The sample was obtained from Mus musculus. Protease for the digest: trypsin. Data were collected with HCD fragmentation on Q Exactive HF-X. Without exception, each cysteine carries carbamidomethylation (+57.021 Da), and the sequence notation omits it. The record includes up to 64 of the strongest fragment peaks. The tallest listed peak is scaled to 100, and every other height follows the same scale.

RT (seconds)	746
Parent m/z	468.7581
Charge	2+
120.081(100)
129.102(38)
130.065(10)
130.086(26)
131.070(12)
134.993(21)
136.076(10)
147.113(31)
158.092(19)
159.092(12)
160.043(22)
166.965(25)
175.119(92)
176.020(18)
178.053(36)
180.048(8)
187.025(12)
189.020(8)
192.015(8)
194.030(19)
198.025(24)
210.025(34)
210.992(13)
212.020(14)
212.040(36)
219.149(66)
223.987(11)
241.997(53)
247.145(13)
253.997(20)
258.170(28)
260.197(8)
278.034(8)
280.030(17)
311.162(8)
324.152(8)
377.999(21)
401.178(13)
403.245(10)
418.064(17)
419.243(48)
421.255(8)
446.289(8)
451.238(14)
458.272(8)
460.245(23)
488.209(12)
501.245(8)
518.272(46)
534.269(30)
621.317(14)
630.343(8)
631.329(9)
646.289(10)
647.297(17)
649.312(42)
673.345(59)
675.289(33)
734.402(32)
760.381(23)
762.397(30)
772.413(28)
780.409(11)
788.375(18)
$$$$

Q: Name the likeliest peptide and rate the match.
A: FVRDMIR
Confidence in the match: firm
Also possible: nothing close

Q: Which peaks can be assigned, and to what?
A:
175.12 y(1)+
419.24 y(3)+
534.27 y(4)+
247.15 b(2)+
403.25 b(3)+
518.27 b(4)+
649.31 b(5)+
762.40 b(6)+
158.09 y(1)-NH3+
673.35 y(5)-NH3+
772.41 y(6)-NH3+
501.25 b(4)-NH3+
219.15 a(2)+
621.32 a(5)+
734.40 a(6)+
460.25 p-NH3++
120.08 F immonium

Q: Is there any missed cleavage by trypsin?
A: The enzyme failed to cut after R3, giving a count of 1.